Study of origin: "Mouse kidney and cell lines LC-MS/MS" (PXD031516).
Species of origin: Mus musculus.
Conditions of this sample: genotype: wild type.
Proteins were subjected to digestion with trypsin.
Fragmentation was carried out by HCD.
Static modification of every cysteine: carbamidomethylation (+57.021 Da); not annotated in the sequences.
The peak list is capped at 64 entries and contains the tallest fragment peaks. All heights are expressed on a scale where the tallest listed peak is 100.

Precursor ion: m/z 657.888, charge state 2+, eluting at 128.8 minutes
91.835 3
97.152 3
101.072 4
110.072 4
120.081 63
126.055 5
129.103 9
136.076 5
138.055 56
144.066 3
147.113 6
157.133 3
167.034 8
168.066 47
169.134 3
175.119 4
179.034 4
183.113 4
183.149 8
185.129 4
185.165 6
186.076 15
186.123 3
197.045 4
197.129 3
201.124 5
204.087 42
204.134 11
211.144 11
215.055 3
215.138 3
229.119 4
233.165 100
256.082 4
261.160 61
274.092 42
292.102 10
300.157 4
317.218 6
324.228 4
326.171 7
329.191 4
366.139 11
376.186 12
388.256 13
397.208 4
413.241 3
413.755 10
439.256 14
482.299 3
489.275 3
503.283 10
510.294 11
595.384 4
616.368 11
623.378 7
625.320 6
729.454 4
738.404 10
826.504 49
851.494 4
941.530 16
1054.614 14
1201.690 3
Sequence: IFLDPLLDALGK, 99%
Cleavages seen: 11 of 11; Organism: Mus musculus; Observed mass: 1313.761 Da; Order not shown by the fragments: none
What each peak is:
F immonium	120.081
y1-H2O	129.103
y1	147.113
internal-AL-CO	157.133
internal-PL-CO	183.149
internal-AL	185.129
y2-H2O	186.123
internal-LD-CO	201.124
y2	204.134
internal-PL	211.144
internal-LD	229.119
a2	233.165
b2	261.160
internal-LDA	300.157
y3	317.218
internal-PLL	324.228
internal-LDP	326.171
internal-FLD	376.186
y4	388.256
internal-LLDA	413.241
y8++	413.755
internal-LDPL	439.256
b4	489.275
y5	503.283
internal-PLLDA	510.294
y6	616.368
internal-PLLDAL	623.378
y7	729.454
y8	826.504
y9	941.530
y10	1054.614
y11	1201.690